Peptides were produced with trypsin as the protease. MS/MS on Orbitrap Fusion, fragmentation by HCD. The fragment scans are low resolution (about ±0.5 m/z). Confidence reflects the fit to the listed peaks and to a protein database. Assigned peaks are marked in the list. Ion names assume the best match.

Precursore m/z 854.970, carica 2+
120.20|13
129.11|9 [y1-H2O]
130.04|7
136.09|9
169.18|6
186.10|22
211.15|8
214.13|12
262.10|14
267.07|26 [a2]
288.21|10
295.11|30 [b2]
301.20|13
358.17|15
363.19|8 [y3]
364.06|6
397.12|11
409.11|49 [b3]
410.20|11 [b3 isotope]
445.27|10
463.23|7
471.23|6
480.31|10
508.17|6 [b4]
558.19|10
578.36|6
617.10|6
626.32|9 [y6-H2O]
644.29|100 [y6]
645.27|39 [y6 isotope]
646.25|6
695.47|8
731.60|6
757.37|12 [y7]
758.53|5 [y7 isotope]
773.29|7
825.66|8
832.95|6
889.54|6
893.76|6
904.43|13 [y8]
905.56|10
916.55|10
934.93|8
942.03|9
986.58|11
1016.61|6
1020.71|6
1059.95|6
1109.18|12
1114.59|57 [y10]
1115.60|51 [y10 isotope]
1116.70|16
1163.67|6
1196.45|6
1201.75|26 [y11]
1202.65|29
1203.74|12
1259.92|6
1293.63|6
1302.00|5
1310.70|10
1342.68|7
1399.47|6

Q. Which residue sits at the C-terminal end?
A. Lysine, i.e. K.

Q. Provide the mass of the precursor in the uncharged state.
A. 1707.925 Da. Working: subtract the proton mass 1.00728 from the m/z, then multiply by 2.

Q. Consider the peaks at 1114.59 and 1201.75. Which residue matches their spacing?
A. Gap of 87.16 observed, consistent with residue mass 87.03 for serine (S).

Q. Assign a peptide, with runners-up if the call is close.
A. {"FFNVSPIFIPALDTK": "98%"}

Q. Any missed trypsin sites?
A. It has none.

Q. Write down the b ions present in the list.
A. b2, b3 and b4.

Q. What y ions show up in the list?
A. y3, y6, y7, y8, y10 and y11.